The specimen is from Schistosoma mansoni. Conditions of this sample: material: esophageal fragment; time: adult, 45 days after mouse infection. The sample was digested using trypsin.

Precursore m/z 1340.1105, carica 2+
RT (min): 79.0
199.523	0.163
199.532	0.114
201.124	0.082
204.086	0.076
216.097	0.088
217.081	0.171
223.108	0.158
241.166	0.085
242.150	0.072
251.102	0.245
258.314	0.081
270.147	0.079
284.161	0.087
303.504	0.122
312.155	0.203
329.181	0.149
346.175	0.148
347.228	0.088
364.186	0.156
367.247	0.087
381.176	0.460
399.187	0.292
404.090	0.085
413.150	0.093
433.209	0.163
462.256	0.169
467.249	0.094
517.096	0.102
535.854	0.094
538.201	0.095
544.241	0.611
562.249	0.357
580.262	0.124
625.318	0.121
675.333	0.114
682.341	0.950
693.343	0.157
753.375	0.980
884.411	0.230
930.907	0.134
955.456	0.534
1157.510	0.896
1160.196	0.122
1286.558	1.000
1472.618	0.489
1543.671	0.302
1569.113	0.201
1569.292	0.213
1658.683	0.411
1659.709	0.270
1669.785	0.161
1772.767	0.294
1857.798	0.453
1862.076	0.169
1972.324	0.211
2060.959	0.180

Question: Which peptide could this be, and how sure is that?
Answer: ESISYLQSLDAWESDAMAGYDTVK
Confidence in the match: confident, 99%

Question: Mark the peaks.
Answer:
* 347.23 = y3
* 462.26 = y4
* 625.32 = y5
* 682.34 = y6
* 753.38 = y7
* 884.41 = y8
* 955.46 = y9
* 1157.51 = y11
* 1286.56 = y12
* 1472.62 = y13
* 1543.67 = y14
* 1658.68 = y15
* 217.08 = b2
* 580.26 = b5
* 693.34 = b6
* 312.16 = b3-18
* 399.19 = b4-18
* 562.25 = b5-18
* 675.33 = b6-18
* 201.12 = internal SI
* 216.10 = internal QS
* 223.11 = internal SY-28
* 242.15 = internal LQ
* 251.10 = internal SY
* 329.18 = internal LQS
* 346.18 = internal ISY-18
* 364.19 = internal ISY

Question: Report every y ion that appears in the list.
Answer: y3, y4, y5, y6, y7, y8, y9, y11, y12, y13, y14 and y15.